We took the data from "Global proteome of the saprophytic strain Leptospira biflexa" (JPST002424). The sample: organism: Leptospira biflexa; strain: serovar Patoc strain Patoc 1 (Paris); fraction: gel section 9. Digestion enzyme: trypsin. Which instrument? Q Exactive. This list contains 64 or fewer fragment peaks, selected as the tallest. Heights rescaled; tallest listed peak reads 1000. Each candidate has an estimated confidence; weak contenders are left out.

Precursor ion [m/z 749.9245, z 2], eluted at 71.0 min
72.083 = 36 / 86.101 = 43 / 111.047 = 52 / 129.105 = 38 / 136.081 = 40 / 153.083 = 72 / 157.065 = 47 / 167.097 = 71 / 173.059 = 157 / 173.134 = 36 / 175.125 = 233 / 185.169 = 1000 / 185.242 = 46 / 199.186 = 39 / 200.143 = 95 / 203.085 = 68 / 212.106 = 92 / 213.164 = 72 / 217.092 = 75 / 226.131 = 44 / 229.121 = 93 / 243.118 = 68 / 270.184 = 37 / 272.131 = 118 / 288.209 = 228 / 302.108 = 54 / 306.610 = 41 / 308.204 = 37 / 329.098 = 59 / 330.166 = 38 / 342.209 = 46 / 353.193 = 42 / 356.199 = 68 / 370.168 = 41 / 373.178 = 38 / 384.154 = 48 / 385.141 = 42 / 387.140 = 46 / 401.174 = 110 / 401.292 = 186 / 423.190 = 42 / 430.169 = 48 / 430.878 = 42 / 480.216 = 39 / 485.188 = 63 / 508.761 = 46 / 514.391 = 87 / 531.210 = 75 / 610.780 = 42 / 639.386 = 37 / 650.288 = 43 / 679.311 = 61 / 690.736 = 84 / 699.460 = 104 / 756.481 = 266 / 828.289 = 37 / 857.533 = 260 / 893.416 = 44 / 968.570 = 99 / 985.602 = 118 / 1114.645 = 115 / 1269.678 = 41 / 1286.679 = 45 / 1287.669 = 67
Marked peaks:
m/z 175.125: y1 +R
m/z 288.209: y2 +L
m/z 401.292: y3 +I
m/z 514.391: y4 +I
m/z 699.460: y6 +AN
m/z 756.481: y7 +G
m/z 857.533: y8 +T
m/z 985.602: y9 +Q
m/z 1114.645: y10 +E
m/z 1286.679: y12 +GD
m/z 213.164: b2 +LV
m/z 270.184: b3 +G
m/z 968.570: y9-NH3
m/z 1269.678: y12-NH3
m/z 86.101: a1
m/z 185.169: a2
m/z 173.059: int GD
m/z 243.118: int GAN
m/z 272.131: int VGD
m/z 302.108: int GDE
m/z 356.199: int GANI
m/z 401.174: int VGDE
m/z 430.169: int GDEQ
m/z 72.083: imm V
m/z 1287.669: y12 13C
Best match: LVGDEQTGANIILR
Reliability: 0.99
PTMs: none; Formula: C64H111N19O22; Intensity explained: 64%; Bond coverage: 11 of 13; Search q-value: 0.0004; Observed mass: 1497.834 Da; Order not shown by the fragments: L1-V2, A9-N10